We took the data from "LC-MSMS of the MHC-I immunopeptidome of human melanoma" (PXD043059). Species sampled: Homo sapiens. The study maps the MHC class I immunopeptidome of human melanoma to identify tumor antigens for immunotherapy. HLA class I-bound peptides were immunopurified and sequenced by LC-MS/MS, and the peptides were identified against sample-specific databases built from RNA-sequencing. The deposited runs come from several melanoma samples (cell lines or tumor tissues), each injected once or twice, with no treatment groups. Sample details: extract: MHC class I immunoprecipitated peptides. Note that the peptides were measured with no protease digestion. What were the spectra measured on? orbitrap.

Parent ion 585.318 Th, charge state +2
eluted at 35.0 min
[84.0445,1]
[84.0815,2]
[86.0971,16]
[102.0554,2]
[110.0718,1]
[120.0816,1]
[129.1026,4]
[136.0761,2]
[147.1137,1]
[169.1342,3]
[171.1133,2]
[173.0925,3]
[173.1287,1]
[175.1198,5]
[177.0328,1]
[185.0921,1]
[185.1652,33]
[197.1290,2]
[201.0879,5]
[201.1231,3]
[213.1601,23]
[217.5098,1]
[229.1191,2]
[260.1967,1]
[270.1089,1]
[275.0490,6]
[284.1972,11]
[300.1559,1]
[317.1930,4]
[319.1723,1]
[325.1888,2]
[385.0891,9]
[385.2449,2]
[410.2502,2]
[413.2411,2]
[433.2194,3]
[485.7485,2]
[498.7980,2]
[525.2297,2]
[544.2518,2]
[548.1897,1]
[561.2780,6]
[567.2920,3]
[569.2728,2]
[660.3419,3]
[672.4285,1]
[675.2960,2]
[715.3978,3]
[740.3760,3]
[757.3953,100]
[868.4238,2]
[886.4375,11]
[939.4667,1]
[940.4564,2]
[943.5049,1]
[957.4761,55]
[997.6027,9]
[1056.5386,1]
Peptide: LVAEPVQNGSR
Confidence in the match: 99%
Neutral mass: 1168.621 Da
Peak labels: y7 757.3953; y9 957.4761; a2 185.1652; b2 213.1601; imm. L/I 86.0971; y8 886.4375; b3 284.1972; y5 561.2780; internal AE 201.0879; y1 175.1198; internal AE-CO 173.0925; y6 660.3419; y4 433.2194; y7-NH3 740.3760; internal PV-CO 169.1342; y8-H2O 868.4238; y9-NH3 940.4564; b4 413.2411; internal PV 197.1290; internal VA 171.1133; y5-NH3 544.2518; a4 385.2449; imm. E 102.0554; internal PVQ 325.1888; y10 1056.5386; imm. E-H2O 84.0445; y3 319.1723; internal VAE 300.1559; y9-H2O 939.4667